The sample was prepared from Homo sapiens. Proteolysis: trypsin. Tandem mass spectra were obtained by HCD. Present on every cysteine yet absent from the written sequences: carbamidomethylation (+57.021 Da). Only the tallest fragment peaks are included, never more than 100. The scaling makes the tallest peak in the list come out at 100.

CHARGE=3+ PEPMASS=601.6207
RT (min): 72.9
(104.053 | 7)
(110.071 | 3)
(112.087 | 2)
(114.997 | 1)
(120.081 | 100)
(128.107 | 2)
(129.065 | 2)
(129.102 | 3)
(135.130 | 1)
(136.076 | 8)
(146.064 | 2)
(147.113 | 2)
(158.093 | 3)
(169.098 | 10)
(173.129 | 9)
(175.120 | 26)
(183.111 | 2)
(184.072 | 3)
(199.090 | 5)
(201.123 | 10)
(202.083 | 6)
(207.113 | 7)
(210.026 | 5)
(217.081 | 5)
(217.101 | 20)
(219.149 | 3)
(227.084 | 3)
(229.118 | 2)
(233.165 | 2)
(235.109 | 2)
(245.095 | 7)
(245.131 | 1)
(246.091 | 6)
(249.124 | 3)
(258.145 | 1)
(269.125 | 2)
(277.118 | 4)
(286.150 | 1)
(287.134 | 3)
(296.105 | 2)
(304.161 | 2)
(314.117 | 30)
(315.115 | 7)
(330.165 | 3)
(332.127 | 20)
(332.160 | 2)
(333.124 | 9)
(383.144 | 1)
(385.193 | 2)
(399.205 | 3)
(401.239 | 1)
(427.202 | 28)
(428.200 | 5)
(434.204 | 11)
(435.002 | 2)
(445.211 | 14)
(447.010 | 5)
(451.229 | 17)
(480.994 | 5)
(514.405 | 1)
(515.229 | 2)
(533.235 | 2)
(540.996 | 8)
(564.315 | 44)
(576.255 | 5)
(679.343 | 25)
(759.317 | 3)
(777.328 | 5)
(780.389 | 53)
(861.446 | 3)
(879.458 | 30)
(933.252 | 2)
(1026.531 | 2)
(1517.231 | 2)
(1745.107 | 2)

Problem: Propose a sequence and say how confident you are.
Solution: (ac)-AMSIMNSFVTDIFER (confident)

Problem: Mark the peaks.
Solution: imm. M at 104.053 | imm. R-17 at 112.087 | imm. F at 120.081 | y1-17 at 158.093 | int. SI-28 at 173.129 | y1 at 175.120 | int. SI-18 at 183.111 | int. NS-18 at 184.072 | int. SI at 201.123 | int. NS at 202.083 | int. SF-28 at 207.113 | int. TD at 217.081 | a2 at 217.101 | b2-18 at 227.084 | int. DI at 229.118 | int. SF at 235.109 | b2 at 245.095 | int. IM at 245.131 | int. MN at 246.091 | int. FE-28 at 249.124 | int. FE at 277.118 | y2-18 at 286.150 | y2-17 at 287.134 | y2 at 304.161 | b3-18 at 314.117 | int. MNS-18 at 315.115 | int. TDI at 330.165 | b3 at 332.127 | int. MNS at 333.124 | b4-18 at 427.202 | y3-17 at 434.204 | b4 at 445.211 | y3 at 451.229 | y4 at 564.315 | b5 at 576.255 | y5 at 679.343 | b7-18 at 759.317 | b7 at 777.328 | y6 at 780.389 | y7-18 at 861.446 | y7 at 879.458 | y8 at 1026.531

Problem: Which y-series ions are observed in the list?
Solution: y1, y2, y3, y4, y5, y6, y7 and y8.

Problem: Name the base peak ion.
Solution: Ion imm. F is the peak at m/z 120.081: the immonium ion of phenylalanine.

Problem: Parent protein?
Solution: Histone H2B type 1-A (H2BC1, Q96A08), residues 60 to 74.